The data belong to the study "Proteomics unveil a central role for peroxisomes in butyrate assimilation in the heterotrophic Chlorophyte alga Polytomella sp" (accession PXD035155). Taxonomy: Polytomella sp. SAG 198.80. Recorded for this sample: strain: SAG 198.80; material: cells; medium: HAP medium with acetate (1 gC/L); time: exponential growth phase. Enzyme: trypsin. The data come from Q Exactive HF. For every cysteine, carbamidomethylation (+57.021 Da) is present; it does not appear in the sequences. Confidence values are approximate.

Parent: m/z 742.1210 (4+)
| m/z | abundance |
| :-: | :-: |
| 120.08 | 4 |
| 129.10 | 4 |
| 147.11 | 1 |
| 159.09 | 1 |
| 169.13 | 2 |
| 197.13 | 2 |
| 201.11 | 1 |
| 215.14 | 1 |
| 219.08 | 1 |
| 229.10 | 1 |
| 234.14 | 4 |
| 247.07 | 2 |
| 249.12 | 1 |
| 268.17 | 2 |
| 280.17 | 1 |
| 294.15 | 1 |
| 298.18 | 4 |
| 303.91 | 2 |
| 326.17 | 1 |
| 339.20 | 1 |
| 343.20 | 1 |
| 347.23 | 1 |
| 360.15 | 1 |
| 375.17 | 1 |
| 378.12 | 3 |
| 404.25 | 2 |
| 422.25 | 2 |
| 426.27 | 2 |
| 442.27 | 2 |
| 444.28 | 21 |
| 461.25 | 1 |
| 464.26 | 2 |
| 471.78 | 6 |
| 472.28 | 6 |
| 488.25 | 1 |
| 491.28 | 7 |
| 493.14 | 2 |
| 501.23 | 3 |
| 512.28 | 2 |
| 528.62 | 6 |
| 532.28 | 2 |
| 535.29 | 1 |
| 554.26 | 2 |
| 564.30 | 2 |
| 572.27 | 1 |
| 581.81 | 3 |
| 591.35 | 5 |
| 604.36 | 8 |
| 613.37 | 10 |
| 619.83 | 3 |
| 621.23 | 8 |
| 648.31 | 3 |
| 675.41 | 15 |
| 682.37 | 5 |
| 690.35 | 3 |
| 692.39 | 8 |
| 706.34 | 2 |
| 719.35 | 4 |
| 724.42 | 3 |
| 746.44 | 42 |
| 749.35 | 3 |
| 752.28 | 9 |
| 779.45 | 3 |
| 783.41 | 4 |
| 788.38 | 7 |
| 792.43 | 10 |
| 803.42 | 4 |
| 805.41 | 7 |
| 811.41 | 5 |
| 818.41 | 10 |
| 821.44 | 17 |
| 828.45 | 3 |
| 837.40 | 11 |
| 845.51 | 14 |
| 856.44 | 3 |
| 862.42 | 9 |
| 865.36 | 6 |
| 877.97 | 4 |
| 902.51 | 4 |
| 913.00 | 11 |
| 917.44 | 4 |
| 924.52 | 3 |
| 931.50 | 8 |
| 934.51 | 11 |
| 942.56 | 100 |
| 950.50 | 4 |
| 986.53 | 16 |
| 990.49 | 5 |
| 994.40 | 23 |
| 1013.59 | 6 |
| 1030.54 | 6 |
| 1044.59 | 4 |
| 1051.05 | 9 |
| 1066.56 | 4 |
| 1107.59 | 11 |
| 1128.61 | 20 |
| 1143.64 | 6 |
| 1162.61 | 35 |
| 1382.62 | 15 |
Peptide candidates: {"KDMMDMLEFAGLHGVKPMIETFPLSK": "firm"}
PTMs: none; Formula: C133H213N31O37S4; Mass error: -2.4 ppm; Intensity explained: 38%; Cleavages seen: 16 of 25; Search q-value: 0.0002; Protein match: Enoyl reductase (ER) domain-containing protein (PPAR00522_LOCUS15430, A0A7S0VAU5); Location: 374-399; Observed mass: 2964.455 Da; Residues whose order the peaks leave open: K1-M3, M4-D5, A10-L12, H13-K16, P17-M18
Fragment assignments: immonium F (120.08); y1-H2O (129.10); y1 (147.11); y2 (234.14); int PLS-H2O (280.17); int HGV (294.15); int PLS (298.18); y3 (347.23); b3 (375.17); int DMM (378.12); int HGVK (422.25); y4-H2O (426.27); y4 (444.28); int DMMD (493.14); y14(3+) (528.62); y10(2+) (581.81); y5 (591.35); b5 (621.23); y6 (692.39); b6 (752.28); y14(2+) (792.43); y7-H2O (803.42); y7 (821.44); b7 (865.36); y17(2+) (913.00); y8 (934.51); y18(2+) (986.53); b8 (994.40); y19(2+) (1051.05); y20(2+) (1107.59); y10 (1162.61); b12 (1382.62)